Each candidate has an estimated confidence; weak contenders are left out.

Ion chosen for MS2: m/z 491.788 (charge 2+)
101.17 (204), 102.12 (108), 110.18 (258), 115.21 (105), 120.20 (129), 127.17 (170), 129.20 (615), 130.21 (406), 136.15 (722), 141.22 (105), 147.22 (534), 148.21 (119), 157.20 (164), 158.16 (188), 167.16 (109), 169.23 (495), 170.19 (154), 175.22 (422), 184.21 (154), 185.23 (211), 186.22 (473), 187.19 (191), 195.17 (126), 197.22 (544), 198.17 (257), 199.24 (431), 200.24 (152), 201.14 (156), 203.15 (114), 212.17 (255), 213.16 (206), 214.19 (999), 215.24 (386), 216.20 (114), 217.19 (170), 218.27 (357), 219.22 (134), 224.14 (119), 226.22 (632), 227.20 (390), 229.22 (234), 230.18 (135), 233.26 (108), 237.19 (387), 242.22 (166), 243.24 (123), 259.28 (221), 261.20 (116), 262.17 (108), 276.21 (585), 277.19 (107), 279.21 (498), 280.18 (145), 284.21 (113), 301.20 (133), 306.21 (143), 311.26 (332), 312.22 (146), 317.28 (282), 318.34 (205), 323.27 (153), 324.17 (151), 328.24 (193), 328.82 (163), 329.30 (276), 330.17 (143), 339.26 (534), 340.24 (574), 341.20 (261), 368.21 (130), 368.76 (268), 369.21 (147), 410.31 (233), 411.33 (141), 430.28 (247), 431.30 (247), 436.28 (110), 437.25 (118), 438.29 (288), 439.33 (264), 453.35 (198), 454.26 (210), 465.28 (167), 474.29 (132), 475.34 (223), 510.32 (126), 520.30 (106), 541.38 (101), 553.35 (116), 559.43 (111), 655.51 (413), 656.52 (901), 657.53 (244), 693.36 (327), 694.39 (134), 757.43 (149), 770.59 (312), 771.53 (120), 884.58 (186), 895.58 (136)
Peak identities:
- y1, 147.22
- y2, 218.27
- y3, 317.28
- y4, 430.28
- y6, 655.51
- b2, 214.19
- b3, 328.24
- b5, 553.35
- y1-H2O, 129.20
- b2-NH3, 197.22
- b3-NH3, 311.26
- a2, 186.22
Leading candidate: VNNPQIVAK
Confidence: 0.99
Other candidates: none
Calculated monoisotopic mass: 981.5607 Da | Explained intensity: 20% | Cleavages seen: 6 of 8 | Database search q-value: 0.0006 | Source protein: Uncharacterized protein LOC409180 isoform X1 (LOC409180, A0A7M7IMH5) | Position in protein: 339-347 | Peptide ends: one end was not made by the enzyme | Residues whose order the peaks leave open: V1-N2, P4-Q5

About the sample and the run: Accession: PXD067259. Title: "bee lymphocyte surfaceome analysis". The origin of the sample is Apis mellifera. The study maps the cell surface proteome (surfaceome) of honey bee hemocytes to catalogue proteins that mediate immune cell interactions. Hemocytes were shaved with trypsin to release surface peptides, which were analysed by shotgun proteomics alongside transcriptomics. The sample was digested using trypsin. Acquisition: HCD on Orbitrap Exploris 240. Low-resolution MS/MS; allow 0.5 m/z on fragment masses.